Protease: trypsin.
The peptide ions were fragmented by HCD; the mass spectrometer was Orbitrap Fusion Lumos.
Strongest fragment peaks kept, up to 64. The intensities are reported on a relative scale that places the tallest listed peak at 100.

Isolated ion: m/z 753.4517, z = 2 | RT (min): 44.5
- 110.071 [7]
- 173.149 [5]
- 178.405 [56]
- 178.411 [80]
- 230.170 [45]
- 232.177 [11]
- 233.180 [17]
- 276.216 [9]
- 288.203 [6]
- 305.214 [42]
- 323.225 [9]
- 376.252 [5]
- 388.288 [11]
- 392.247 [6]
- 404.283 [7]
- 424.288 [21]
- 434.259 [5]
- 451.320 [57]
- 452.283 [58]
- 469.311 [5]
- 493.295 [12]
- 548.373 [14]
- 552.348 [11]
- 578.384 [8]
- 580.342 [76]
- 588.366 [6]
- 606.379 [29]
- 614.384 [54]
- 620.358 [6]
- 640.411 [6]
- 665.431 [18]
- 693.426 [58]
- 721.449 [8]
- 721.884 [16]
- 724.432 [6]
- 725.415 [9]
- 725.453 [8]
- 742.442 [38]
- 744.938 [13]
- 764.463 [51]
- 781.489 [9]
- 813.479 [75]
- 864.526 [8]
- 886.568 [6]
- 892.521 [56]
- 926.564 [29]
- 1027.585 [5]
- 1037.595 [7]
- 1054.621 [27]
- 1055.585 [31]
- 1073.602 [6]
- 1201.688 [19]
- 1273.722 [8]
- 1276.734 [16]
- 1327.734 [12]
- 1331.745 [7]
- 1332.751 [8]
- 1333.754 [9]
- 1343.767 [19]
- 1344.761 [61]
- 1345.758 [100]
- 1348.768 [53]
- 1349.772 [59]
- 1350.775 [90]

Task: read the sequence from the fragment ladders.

The neutral mass calculated from the precursor m/z 753.4517 and charge 2+ is 1504.889 Da.

Reading from the C-terminal end, the y series starts at water plus a proton (19.018):
y1 451.320: +432.302 = K(+304.21)
y2 614.384: +163.064 = Y
y3 742.442: +128.058 = Q
y4 813.479: +71.037 = A
y5 926.564: +113.085 = L/I
y6 1054.621: +128.057 = Q
Difference between MH+ and the last y ion: 451.28 = F with the terminal +304.21

With a proton (1.007) as the starting point, the b ladder from the N-terminus reads:
b1 452.283: +451.276 = F with the terminal +304.21
b2 580.342: +128.059 = Q
b3 693.426: +113.084 = L/I
b4 764.463: +71.037 = A
b5 892.521: +128.058 = Q
b6 1055.585: +163.064 = Y
Gap from the last b ion to MH+ - H2O: 432.30 = K(+304.21)

Result: (+304.21)-FQIAQYK(+304.21), 1504.890 Da (calculated). Caveat: nothing in these steps tells L from I.

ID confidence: 0.99
Peak labels:
580.342 → b2
813.479 → y4
452.283 → b1
693.426 → b3
451.320 → y1
892.521 → b5
614.384 → y2
764.463 → b4
305.214 → intact tag
742.442 → y3
1055.585 → b6
926.564 → y5
1054.621 → y6
424.288 → a1
665.431 → a3
744.938 → precursor-NH3²⁺
552.348 → a2
725.415 → y3-NH3
864.526 → a5
1037.595 → y6-NH3
724.432 → y3-H2O
1027.585 → a6